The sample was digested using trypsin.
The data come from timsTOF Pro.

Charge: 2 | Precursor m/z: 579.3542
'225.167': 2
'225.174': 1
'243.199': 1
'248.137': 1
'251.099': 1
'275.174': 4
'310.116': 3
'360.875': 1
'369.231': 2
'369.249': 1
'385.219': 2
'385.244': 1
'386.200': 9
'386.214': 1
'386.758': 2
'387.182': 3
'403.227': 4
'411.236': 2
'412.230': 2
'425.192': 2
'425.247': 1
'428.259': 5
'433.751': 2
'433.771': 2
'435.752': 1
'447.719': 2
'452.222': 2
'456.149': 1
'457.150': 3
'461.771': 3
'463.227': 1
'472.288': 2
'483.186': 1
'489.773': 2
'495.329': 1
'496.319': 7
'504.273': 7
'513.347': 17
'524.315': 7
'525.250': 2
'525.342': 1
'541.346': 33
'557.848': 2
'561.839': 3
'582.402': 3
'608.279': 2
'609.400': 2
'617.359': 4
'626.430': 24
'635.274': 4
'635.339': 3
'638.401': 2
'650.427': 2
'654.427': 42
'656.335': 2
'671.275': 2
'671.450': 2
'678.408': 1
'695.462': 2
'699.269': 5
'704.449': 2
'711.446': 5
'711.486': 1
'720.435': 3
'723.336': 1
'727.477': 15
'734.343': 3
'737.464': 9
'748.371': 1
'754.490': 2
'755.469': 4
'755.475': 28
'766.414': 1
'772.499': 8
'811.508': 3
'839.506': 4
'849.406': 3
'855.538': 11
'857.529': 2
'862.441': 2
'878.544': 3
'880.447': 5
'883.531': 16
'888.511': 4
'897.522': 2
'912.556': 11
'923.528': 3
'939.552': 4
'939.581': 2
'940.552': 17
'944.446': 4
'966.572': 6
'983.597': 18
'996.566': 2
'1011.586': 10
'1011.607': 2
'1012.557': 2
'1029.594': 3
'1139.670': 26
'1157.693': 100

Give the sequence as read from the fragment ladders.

The neutral mass of the precursor (m/z 579.3542, 2+) is 1156.694 Da.

y ladder, starting at 19.018 for water plus a proton, read from the C-terminus:
y? 403.227: +384.209 = a gap of unknown composition
y? 504.273: +101.046 = T
y? 617.359: +113.086 = L/I
y? 888.511: +271.152 = a gap of unknown composition
Last y -> MH+ (whole peptide): 269.19 = tentatively L/I + R, order unknown

b fragments, read from the N-terminus, starting with one proton (1.007):
b? 428.259: +427.252 = a gap of unknown composition
b? 541.346: +113.087 = L/I
b? 654.427: +113.081 = L/I
b? 755.475: +101.048 = T
b? 883.531: +128.056 = Q
b? 940.552: +57.021 = G
b? 1011.586: +71.034 = A
Subtracting water and the last b ion from MH+: 128.10 = K

Between the cleavages of b 428.259 and y 888.511, by the precursor mass: 158.06 = tentatively A + S, or G + T, order unknown

These singly charged ions give only part of the sequence: {269.19}{158.06}LLTQGAK. Leu and Ile weigh the same, so both are written L.

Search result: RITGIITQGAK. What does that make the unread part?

RI weighs 269.185, for the gap of 269.19.
TG weighs 158.069, for the gap of 158.06.
Peptide mass: 1156.693 Da (calculated).

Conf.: 99%
Labelled peaks:
ion	m/z
y4	403.227
y5	504.273
y6	617.359
y9	888.511
b4	428.259
b5	541.346
b6	654.427
b7	755.475
b8	883.531
b9	940.552
b10	1011.586
y4-H2O	385.219
y4-NH3	386.200
y9-H2O++	435.752
b4-NH3	411.236
b5-NH3	524.315
b7-H2O	737.464
b7-H2O++	369.231
b8-NH3++	433.751
b9-NH3	923.528
b9-H2O++	461.771
a5	513.347
a6	626.430
a7	727.477
a8	855.538
a9	912.556
a10	983.597
prec	1157.693
internal ITGI	385.244